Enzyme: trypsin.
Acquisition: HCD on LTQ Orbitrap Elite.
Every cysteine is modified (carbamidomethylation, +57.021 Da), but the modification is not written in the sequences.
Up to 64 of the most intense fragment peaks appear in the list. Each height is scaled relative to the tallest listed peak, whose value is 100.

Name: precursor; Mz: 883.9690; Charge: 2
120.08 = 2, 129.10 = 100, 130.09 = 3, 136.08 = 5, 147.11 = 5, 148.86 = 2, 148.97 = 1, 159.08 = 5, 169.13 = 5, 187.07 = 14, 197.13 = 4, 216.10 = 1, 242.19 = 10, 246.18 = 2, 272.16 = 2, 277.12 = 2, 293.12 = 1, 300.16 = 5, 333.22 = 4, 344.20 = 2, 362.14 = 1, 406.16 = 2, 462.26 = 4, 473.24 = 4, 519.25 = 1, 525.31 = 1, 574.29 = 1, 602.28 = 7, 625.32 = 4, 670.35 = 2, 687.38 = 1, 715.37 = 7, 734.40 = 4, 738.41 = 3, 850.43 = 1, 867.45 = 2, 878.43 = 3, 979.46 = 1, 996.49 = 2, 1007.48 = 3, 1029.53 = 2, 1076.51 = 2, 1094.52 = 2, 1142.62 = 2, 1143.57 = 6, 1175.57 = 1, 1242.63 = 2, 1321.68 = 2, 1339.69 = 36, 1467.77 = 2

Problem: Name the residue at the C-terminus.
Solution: K (lysine).

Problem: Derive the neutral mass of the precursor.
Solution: 1765.923 Da, obtained as 2 × (m/z − 1.00728).

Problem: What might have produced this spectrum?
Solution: DALKPVFEELYESVK
Certainty: high, 99%

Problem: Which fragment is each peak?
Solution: 129.10 -> y1-H2O+, 1339.69 -> y11+, 187.07 -> b2+, 242.19 -> internal LK, 602.28 -> internal PVFEE, 715.37 -> internal PVFEEL, 1143.57 -> y9+, 136.08 -> imm. Y, 300.16 -> b3+, 147.11 -> y1+, 159.08 -> a2+, 169.13 -> internal PV-CO, 333.22 -> y3+, 734.40 -> y12++, 197.13 -> internal PV, 625.32 -> y5+, 462.26 -> y4+, 473.24 -> internal PVFE, 130.09 -> y1-NH3+, 738.41 -> y6+, 996.49 -> y8+, 1029.53 -> b9+, 406.16 -> internal FEE, 1242.63 -> y10+, 344.20 -> internal PVF, 1321.68 -> y11-H2O+, 670.35 -> y11++, 272.16 -> a3+, 246.18 -> y2+, 1142.62 -> b10+, 867.45 -> y7+, 1467.77 -> y12+, 120.08 -> imm. F, 277.12 -> internal FE, 519.25 -> internal FEEL, 293.12 -> internal YE, 525.31 -> b5+, 850.43 -> y7-NH3+, 979.46 -> y8-NH3+

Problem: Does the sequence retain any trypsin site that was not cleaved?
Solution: None.